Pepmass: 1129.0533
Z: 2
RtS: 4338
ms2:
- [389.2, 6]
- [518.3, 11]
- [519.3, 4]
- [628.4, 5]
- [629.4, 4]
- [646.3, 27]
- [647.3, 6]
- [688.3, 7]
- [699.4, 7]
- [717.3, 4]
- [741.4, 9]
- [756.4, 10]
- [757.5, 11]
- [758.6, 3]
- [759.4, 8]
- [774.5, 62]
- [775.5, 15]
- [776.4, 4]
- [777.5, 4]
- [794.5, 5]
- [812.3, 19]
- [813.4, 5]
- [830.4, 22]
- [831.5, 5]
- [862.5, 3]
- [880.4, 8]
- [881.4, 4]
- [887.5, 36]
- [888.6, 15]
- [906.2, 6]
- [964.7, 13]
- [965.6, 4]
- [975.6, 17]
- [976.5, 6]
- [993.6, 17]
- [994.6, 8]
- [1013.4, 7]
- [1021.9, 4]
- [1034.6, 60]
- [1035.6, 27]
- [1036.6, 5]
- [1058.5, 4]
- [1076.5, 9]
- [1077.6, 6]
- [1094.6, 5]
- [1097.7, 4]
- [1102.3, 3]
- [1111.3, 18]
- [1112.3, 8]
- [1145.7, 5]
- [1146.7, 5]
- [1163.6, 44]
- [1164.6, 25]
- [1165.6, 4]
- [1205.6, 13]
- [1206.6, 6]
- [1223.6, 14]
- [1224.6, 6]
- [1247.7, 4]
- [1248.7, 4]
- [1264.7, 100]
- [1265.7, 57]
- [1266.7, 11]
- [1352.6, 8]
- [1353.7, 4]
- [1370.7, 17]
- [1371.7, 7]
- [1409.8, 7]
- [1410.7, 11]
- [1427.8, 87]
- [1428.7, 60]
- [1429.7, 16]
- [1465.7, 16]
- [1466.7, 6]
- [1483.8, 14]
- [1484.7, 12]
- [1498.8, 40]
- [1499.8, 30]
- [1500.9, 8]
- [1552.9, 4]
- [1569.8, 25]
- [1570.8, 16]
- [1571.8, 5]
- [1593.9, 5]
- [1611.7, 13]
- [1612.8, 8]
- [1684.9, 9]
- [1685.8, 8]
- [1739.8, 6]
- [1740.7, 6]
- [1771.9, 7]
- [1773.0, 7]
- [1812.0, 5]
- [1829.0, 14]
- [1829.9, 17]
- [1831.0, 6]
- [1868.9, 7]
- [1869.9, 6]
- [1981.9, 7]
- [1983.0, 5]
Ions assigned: 389.2 y3 | 518.3 y4 | 646.3 y5 | 774.5 y6 | 887.5 y7 | 1034.6 y8 | 1163.6 y9 | 1264.7 y10 | 1427.8 y11 | 1498.8 y12 | 1569.8 y13 | 1684.9 y14 | 1771.9 y15 | 1829.0 y16 | 964.7 y17^2+ | 1021.9 y18^2+ | 688.3 b7 | 759.4 b8 | 830.4 b9 | 993.6 b10 | 1094.6 b11 | 1223.6 b12 | 1370.7 b13 | 1483.8 b14 | 1611.7 b15 | 1739.8 b16 | 1868.9 b17 | 1981.9 b18 | 628.4 y5-H2O | 756.4 y6-H2O | 757.5 y6-NH3 | 1145.7 y9-H2O | 1247.7 y10-NH3 | 1409.8 y11-H2O | 1410.7 y11-NH3 | 1552.9 y13-NH3 | 1812.0 y16-NH3 | 741.4 b8-H2O | 812.3 b9-H2O | 975.6 b10-H2O | 1076.5 b11-H2O | 1205.6 b12-H2O | 1352.6 b13-H2O | 1465.7 b14-H2O | 1593.9 b15-H2O | 519.3 y4 M+1 | 647.3 y5 M+1 | 758.6 y6-NH3 M+1 | 775.5 y6 M+1 | 831.5 b9 M+1 | 888.6 y7 M+1 | 976.5 b10-H2O M+1 | 994.6 b10 M+1 | 1035.6 y8 M+1 | 1077.6 b11-H2O M+1 | 1164.6 y9 M+1 | 1224.6 b12 M+1 | 1248.7 y10-NH3 M+1 | 1265.7 y10 M+1 | 1353.7 b13-H2O M+1 | 1371.7 b13 M+1 | 1428.7 y11 M+1 | 1484.7 b14 M+1 | 1499.8 y12 M+1 | 1570.8 y13 M+1 | 1612.8 b15 M+1 | 1685.8 y14 M+1 | 1740.7 b16 M+1 | 1773.0 y15 M+1 | 1829.9 y16 M+1 | 1869.9 b17 M+1 | 1983.0 b18 M+1
Top candidate: ITDVGSDAAYTEFIQQELTR
Certainty: secure, 99%
Alternative assignments: n/a
Formula: C98H153N25O36
Mass error: +0.5 ppm
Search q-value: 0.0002
Taxon: Haloferax volcanii

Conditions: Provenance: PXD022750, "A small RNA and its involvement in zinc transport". The sample was sourced from Haloferax volcanii. Experimental condition: strain: H66; genotype: wild type; material: cells; extract: cytosolic fraction; medium: Hv-Ca medium with uracil; time: exponential phase (OD650 0.6-0.74). Enzyme: trypsin. These are CID spectra acquired on LTQ Orbitrap Velos. Low-resolution MS/MS; allow 0.5 m/z on fragment masses.